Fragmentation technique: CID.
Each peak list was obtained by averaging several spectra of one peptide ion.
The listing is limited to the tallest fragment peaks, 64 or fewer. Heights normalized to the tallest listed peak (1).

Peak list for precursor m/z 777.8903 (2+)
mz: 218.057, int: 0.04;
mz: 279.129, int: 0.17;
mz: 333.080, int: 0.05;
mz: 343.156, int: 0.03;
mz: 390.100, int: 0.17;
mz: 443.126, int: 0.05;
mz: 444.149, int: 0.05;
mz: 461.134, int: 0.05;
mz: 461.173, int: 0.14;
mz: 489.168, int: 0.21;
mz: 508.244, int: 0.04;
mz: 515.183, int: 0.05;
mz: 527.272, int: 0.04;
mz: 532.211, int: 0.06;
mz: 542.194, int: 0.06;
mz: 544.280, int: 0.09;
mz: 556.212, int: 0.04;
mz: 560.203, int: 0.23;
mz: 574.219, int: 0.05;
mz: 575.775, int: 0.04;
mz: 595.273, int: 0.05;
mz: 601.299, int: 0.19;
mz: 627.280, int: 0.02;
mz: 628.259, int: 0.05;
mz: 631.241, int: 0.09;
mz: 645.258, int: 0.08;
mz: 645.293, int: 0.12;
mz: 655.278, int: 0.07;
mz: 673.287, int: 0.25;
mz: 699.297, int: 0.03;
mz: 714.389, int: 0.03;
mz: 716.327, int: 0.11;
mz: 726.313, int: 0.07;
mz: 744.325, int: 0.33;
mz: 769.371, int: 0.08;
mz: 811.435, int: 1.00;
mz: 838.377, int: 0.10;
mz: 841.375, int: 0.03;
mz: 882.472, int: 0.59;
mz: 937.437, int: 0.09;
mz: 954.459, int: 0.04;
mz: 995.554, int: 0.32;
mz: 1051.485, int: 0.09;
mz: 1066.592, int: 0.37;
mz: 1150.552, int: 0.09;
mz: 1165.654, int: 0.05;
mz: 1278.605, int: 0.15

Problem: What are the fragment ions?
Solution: 544.28: y4, 601.30: y5 +G, 714.39: y6 +L, 811.44: y7 +P, 882.47: y8 +A, 995.55: y9 +L, 1066.59: y10 +A, 1165.65: y11 +V, 218.06: b2 +GC[Carbamidomethyl], 390.10: b4 +GD, 489.17: b5 +V, 560.20: b6 +A, 673.29: b7 +L, 744.33: b8 +A, 841.38: b9 +P, 954.46: b10 +L, 542.19: b6-H2O, 655.28: b7-H2O, 726.31: b8-H2O, 461.17: a5, 532.21: a6, 645.29: a7, 716.33: a8, 769.37: precursor-NH3++, 333.08: int C[Carbamidomethyl]GD, 343.16: int GDVA

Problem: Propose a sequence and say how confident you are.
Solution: GC[Carbamidomethyl]GDVALAPLGPNWK
Probability: 99%
Other candidates: nothing close

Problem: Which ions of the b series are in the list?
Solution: b2, b4, b5, b6, b7, b8, b9 and b10.

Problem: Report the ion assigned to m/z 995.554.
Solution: m/z 995.554 is assigned as y9, that is, the last 9 residues (LAPLGPNWK), charge 1+.

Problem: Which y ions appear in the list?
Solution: y4, y5, y6, y7, y8, y9, y10 and y11.